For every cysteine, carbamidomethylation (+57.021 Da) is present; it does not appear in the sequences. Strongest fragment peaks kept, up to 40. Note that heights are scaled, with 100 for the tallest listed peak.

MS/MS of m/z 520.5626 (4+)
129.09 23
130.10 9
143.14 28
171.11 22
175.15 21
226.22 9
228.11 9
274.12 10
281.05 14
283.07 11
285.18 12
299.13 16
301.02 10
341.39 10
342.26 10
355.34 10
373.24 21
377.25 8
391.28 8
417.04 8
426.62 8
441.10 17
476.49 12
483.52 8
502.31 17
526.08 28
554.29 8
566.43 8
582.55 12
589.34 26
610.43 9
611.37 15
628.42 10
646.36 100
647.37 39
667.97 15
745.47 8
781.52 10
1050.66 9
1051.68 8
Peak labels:
y1	175.15
y2	274.12
y3	373.24
b8 2+	391.28
y4	502.31
b11 2+	526.08
b5	554.29
b12 2+	582.55
y5	589.34
b6	611.37
y6-H2O	628.42
y6	646.36
y6 iso1	647.37
b14 2+	667.97
y7	745.47
b8	781.52
b11	1050.66
Leading candidate: SKKPIGVAVLGLGNVGSEVVR 99%
Mods: none
Theoretical neutral mass: 2078.2212 Da
Intensity explained: 56%
Cleavages seen: 12 of 20
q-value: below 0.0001
Residues whose order the peaks leave open: S1-I5, V7-A8, V9-G11, G13-N14

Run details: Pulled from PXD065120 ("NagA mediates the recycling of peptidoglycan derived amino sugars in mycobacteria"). organism=Mycolicibacterium smegmatis. Sample details: material: whole cells; medium: Middlebrook 7H9; time: mid-exponential phase (OD600 0.8); genotype: wild type. Protease: trypsin. Acquisition instrument: Orbitrap Fusion. Fragments were measured at unit resolution, so match them within 0.5 m/z.